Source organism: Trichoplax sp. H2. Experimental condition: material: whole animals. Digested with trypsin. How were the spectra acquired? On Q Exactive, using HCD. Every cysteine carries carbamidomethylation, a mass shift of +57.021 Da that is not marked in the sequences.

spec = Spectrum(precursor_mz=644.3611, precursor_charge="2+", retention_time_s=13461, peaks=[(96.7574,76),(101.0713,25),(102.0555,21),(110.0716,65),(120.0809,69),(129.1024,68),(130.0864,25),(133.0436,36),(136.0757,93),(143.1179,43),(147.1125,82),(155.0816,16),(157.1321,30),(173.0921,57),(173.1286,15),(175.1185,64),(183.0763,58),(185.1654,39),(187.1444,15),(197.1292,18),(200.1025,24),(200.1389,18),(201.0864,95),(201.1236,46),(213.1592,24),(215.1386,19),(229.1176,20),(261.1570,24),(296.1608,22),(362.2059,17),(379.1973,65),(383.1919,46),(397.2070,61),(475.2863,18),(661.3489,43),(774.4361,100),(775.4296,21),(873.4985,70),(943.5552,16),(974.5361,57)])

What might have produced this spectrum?
EALTVIADITNK
Est. probability: 99%

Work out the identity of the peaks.
y1 147.1125
y2 261.1570
y3 362.2059
y4 475.2863
y6 661.3489
y7 774.4361
y8 873.4985
y9 974.5361
b2 201.0864
y1-H2O 129.1024
y1-NH3 130.0864
b2-H2O 183.0763
b3-H2O 296.1608
b4-H2O 397.2070
a1 102.0555
a2 173.0921
internal TV-CO 173.1286
internal VI-CO 185.1654
internal LT-CO 187.1444
internal LT-H2O 197.1292
internal TV 201.1236
internal VI 213.1592
internal LT 215.1386
internal DI 229.1176

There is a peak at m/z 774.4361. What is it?
The peak at m/z 774.4361 belongs to y7, i.e. the last 7 residues (IADITNK), charge 1+.

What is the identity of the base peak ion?
mz=774.4361; ion=y7; description=the last 7 residues (IADITNK), charge 1+

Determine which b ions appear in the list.
b2.

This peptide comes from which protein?
dynamin GTPase (TRIADDRAFT_53484, B3RPC4, Trichoplax adhaerens), residues 713 to 724.